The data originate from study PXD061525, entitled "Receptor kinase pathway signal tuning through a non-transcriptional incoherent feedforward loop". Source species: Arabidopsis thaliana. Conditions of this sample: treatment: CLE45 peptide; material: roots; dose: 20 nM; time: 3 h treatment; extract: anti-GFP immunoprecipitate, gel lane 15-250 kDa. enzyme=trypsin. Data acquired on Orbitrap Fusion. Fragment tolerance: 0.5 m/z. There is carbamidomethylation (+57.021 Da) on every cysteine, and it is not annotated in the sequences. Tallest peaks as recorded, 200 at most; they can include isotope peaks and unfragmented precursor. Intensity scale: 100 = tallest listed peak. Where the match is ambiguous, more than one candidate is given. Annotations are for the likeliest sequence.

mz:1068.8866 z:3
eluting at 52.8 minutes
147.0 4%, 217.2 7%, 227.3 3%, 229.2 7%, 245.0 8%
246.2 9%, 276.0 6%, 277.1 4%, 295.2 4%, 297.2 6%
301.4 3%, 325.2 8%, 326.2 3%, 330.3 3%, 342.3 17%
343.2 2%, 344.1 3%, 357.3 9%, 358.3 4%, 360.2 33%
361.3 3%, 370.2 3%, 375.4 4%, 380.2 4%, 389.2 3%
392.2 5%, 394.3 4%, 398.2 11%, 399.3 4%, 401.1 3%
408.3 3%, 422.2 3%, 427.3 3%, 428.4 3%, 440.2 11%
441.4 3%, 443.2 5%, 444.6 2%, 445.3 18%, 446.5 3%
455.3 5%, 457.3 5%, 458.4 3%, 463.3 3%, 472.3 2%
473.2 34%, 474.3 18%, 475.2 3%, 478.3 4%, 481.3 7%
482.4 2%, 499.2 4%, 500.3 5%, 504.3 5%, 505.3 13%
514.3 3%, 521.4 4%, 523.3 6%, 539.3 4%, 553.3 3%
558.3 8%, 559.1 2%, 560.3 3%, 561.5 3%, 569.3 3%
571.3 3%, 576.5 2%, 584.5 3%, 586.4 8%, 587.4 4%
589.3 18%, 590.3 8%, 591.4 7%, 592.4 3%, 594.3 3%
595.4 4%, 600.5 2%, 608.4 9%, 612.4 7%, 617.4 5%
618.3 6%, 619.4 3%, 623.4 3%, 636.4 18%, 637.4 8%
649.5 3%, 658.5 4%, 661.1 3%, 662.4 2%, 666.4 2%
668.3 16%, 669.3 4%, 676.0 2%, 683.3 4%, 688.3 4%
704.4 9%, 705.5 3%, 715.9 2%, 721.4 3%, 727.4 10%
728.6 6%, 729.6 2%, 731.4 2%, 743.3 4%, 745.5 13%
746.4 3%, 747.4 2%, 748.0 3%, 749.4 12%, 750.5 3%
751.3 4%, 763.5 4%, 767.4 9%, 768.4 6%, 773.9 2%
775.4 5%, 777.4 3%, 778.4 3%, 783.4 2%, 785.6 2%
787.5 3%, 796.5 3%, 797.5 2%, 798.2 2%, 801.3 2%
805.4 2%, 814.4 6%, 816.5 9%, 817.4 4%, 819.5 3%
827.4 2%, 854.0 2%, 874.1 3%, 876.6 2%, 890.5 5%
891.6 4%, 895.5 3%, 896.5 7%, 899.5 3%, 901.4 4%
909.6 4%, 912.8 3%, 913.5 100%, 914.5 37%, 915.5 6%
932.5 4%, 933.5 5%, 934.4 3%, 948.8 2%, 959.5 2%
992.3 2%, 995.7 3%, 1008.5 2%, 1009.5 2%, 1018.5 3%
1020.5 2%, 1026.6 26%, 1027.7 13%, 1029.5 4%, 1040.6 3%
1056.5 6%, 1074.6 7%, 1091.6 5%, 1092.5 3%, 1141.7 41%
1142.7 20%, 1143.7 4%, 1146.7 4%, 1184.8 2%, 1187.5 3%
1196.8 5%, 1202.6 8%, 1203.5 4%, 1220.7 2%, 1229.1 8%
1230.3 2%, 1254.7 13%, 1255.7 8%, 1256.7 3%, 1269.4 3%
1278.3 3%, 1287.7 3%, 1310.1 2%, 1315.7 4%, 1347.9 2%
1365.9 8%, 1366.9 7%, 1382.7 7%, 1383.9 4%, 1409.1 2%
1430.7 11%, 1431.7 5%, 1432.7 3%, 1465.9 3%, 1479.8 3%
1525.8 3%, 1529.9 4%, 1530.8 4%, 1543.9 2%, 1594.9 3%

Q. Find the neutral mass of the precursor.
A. 3203.638 Da, i.e. (m/z − 1.00728) × 3.

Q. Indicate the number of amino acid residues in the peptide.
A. A total of 29 residues.

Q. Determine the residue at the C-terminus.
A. Lysine, K.

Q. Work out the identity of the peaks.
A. 217.2 [a2]; 245.0 [b2]; 246.2 [y2]; 342.3 [b3-H2O]; 357.3 [y3-H2O]; 360.2 [b3]; 361.3 [b3 M+1]; 445.3 [a4]; 473.2 [b4]; 586.4 [b5]; 587.4 [b5 M+1]; 589.3 [y5]; 590.3 [y5 M+1]; 688.3 [y6]; 727.4 [y7-H2O]; 728.6 [y7-H2O M+1]; 745.5 [y7]; 746.4 [y7 M+1]; 749.4 [b6]; 750.5 [b6 M+1]; 816.5 [y8]; 817.4 [y8 M+1]; 913.5 [y9]; 914.5 [y9 M+1]; 1018.5 [b9]; 1026.6 [y10]; 1027.7 [y10 M+1]; 1141.7 [y11]; 1142.7 [y11 M+1]; 1254.7 [y12]; 1255.7 [y12 M+1]; 1382.7 [y13]; 1383.9 [y13 M+1]

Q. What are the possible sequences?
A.
#1 MIDILYPTAQTIDSLM[+15.9949]QLDLPAGVDVEVK (99%)